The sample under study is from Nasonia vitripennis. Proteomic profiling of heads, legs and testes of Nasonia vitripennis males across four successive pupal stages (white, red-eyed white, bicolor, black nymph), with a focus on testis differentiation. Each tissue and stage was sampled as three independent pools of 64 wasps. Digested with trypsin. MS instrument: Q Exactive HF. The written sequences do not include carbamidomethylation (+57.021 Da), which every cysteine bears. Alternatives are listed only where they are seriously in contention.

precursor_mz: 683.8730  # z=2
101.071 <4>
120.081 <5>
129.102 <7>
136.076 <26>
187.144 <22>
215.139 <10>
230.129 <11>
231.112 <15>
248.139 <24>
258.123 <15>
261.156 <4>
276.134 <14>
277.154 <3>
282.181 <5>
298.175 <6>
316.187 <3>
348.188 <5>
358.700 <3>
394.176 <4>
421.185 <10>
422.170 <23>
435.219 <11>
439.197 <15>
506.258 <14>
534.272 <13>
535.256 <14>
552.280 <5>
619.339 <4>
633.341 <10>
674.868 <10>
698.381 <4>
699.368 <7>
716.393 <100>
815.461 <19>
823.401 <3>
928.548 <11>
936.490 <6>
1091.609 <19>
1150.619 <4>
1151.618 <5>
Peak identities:
716.393: y7
136.076: immonium Y
248.139: a2
422.170: b3-NH3
815.461: y8
1091.609: y10
439.197: b3
258.123: b2-H2O
535.256: b4-NH3
276.134: b2
506.258: y5
534.272: b4-H2O
928.548: y9
435.219: y4
421.185: b3-H2O
674.868: parent-H2O^2
633.341: b5-H2O
699.368: y7-NH3
129.102: y1-H2O
282.181: internal PLA
552.280: b4
120.081: immonium F
348.188: y3
698.381: y7-H2O
261.156: y2
619.339: y6
101.071: a1
277.154: internal YL
358.700: y7^2
Sequences that fit:
1) QFYLVPLASSNK	99%
Molecular formula: C64H99N15O18
Precursor mass error: +1.6 ppm
Matched intensity: 82%
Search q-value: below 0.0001
Taxon: Nasonia vitripennis
Measured neutral mass: 1365.731 Da
Order taken from the database: Q1-F2, N11-K12